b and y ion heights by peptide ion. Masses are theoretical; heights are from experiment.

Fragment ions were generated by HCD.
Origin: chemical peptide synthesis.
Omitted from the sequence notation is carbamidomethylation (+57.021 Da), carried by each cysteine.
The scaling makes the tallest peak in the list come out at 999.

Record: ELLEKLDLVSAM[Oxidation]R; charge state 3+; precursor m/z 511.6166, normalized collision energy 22
#1 175.1190,6 (y1+)
#2 197.0994,5 (y3++)
#3 240.6154,126 (y4++)
#4 243.1339,76 (b2+)
#5 290.1496,112 (y5++)
#6 322.1544,29 (y2+)
#7 346.6916,18 (y6++)
#8 356.2180,7 (b3+)
#9 393.1915,108 (y3+)
#10 404.2051,4 (y7++)
#11 421.2369,3 (b7++)
#12 460.7471,1 (y8++)
#13 477.7790,23 (b8++)
#14 480.2235,999 (y4+)
#15 485.2606,4 (b4+)
#16 524.7946,59 (y9++)
#17 527.3132,14 (b9++)
#18 570.8292,3 (b10++)
#19 579.2919,176 (y5+)
#20 589.3159,113 (y10++)
#21 613.3555,2 (b5+)
#22 645.8579,318 (y11++)
#23 692.3760,24 (y6+)
#24 702.4000,15 (y12++)
#25 726.4396,3 (b6+)
#26 807.4029,15 (y7+)
#27 841.4666,19 (b7+)
#28 920.4870,6 (y8+)
#29 954.5506,73 (b8+)
#30 1053.6190,8 (b9+)

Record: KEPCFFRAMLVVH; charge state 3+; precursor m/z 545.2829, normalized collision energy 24
#1 156.0768,472 (y1+)
#2 255.1452,84 (y2+)
#3 258.1448,56 (b2+)
#4 354.2136,10 (y3+)
#5 413.2418,6 (y7++)
#6 486.7760,7 (y8++)
#7 518.7553,9 (b8++)
#8 560.3102,21 (y9++)
#9 584.2755,9 (b9++)
#10 640.3256,20 (y10++)
#11 640.8176,41 (b10++)
#12 669.3752,12 (y6+)
#13 688.8519,999 (y11++)
#14 690.3517,127 (b11++)
#15 739.8860,228 (b12++)
#16 753.3732,207 (y12++)

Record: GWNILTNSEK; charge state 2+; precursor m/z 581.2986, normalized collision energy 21
#1 147.1128,56 (y1+)
#2 244.1080,590 (b2+)
#3 276.1554,17 (y2+)
#4 358.1510,476 (b3+)
#5 363.1874,50 (y3+)
#6 459.7482,108 (y8++)
#7 471.2350,358 (b4+)
#8 477.2303,109 (y4+)
#9 552.7878,22 (y9++)
#10 578.2780,464 (y5+)
#11 584.3191,121 (b5+)
#12 685.3668,58 (b6+)
#13 691.3621,999 (y6+)
#14 804.4462,359 (y7+)
#15 918.4891,739 (y8+)
#16 1015.4843,12 (b9+)

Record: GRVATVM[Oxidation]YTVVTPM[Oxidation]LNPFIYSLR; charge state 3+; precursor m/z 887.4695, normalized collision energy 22
#1 175.1190,35 (y1+)
#2 375.2350,59 (y3+)
#3 448.2554,39 (y7++)
#4 498.2526,80 (b9++)
#5 538.2984,100 (y4+)
#6 547.7868,140 (b10++)
#7 597.3210,249 (b11++)
#8 647.8448,529 (b12++)
#9 683.8630,999 (y11++)
#10 731.3868,105 (b7+)
#11 734.3868,353 (y12++)
#12 769.8889,56 (b14++)
#13 783.9211,80 (y13++)
#14 826.4310,75 (b15++)
#15 833.4553,59 (y14++)
#16 883.4524,115 (b16++)
#17 895.5036,325 (y7+)
#18 995.4979,55 (b9+)
#19 1009.5466,136 (y8+)
#20 1094.5663,162 (b10+)
#21 1122.6306,62 (y9+)
#22 1193.6348,236 (b11+)
#23 1294.6824,437 (b12+)
#24 1366.7188,686 (y11+)
#25 1467.7665,128 (y12+)
#26 1566.8348,53 (y13+)

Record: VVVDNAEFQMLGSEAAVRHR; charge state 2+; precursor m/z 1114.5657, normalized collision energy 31
#1 175.1190,621 (y1+)
#2 199.1441,88 (b2+)
#3 312.1779,152 (y2+)
#4 413.2395,30 (b4+)
#5 468.2790,33 (y3+)
#6 598.3195,67 (b6+)
#7 677.8541,30 (y12++)
#8 709.4216,121 (y6+)
#9 727.3621,45 (b7+)
#10 751.3882,267 (y13++)
#11 851.4281,56 (y15++)
#12 908.4496,999 (y16++)
#13 965.9631,90 (y17++)
#14 982.5177,62 (y9+)
#15 1002.4891,42 (b9+)
#16 1015.4973,45 (y18++)
#17 1095.6018,34 (y10+)

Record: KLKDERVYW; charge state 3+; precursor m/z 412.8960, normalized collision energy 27
#1 205.0972,425 (y1+)
#2 242.1863,49 (b2+)
#3 243.1577,14 (b4++)
#4 368.1605,108 (y2+)
#5 370.2813,12 (b3+)
#6 376.6899,8 (y5++)
#7 385.7296,141 (b6++)
#8 435.2638,122 (b7++)
#9 485.3082,41 (b4+)
#10 498.2509,112 (y7++)
#11 516.7955,999 (b8++)
#12 554.7929,296 (y8++)
#13 614.3508,8 (b5+)
#14 623.3300,35 (y4+)
#15 752.3726,30 (y5+)
#16 867.3995,82 (y6+)
#17 869.5203,13 (b7+)
#18 995.4945,8 (y7+)

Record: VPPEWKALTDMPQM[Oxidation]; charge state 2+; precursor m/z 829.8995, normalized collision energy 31
#1 166.0532,140 (y1+)
#2 197.1284,238 (b2+)
#3 294.1118,76 (y2+)
#4 294.1812,7 (b3+)
#5 391.1646,999 (y3+)
#6 423.2238,28 (b4+)
#7 522.2051,101 (y4+)
#8 569.3006,7 (b10++)
#9 609.3031,43 (b5+)
#10 634.8208,8 (b11++)
#11 683.3472,10 (b12++)
#12 731.8389,21 (y12++)
#13 737.3981,20 (b6+)
#14 738.2797,17 (y6+)
#15 780.3653,241 (y13++)
#16 808.4352,25 (b7+)
#17 851.3638,14 (y7+)
#18 921.5193,56 (b8+)
#19 1022.5670,16 (b9+)
#20 1050.4958,21 (y9+)
#21 1137.5939,43 (b10+)
#22 1236.5752,24 (y10+)
#23 1268.6344,148 (b11+)
#24 1365.6177,9 (y11+)
#25 1462.6705,125 (y12+)

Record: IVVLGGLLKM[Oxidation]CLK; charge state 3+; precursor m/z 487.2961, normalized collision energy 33
#1 147.1128,239 (y1+)
#2 213.1598,849 (b2+)
#3 260.1969,82 (y2+)
#4 312.2282,73 (b3+)
#5 420.2275,32 (y3+)
#6 461.2666,53 (y7++)
#7 489.7774,152 (y8++)
#8 518.2881,689 (y9++)
#9 567.2629,129 (y4+)
#10 574.8301,911 (y10++)
#11 624.3643,999 (y11++)
#12 673.8986,204 (y12++)
#13 695.3579,245 (y5+)
#14 808.4420,203 (y6+)
#15 978.5475,78 (y8+)
#16 1035.5690,448 (y9+)
#17 1148.6530,98 (y10+)

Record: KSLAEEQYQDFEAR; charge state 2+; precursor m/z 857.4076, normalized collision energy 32
#1 175.1190,294 (y1+)
#2 216.1343,196 (b2+)
#3 246.1561,792 (y2+)
#4 329.2183,192 (b3+)
#5 375.1987,156 (y3+)
#6 400.2554,251 (b4+)
#7 522.2671,999 (y4+)
#8 529.2980,235 (b5+)
#9 593.2622,11 (y9++)
#10 596.7776,11 (b10++)
#11 637.2940,381 (y5+)
#12 658.3406,180 (b6+)
#13 693.3021,10 (y11++)
#14 749.8441,21 (y12++)
#15 765.3526,511 (y6+)
#16 770.3517,10 (b13++)
#17 786.3992,130 (b7+)
#18 793.3601,22 (y13++)
#19 928.4159,866 (y7+)
#20 949.4625,102 (b8+)
#21 1056.4745,740 (y8+)
#22 1077.5211,59 (b9+)
#23 1185.5171,950 (y9+)
#24 1192.5481,179 (b10+)
#25 1314.5597,978 (y10+)
#26 1339.6165,30 (b11+)
#27 1385.5968,998 (y11+)
#28 1468.6591,64 (b12+)
#29 1498.6809,449 (y12+)
#30 1539.6962,18 (b13+)
#31 1585.7129,736 (y13+)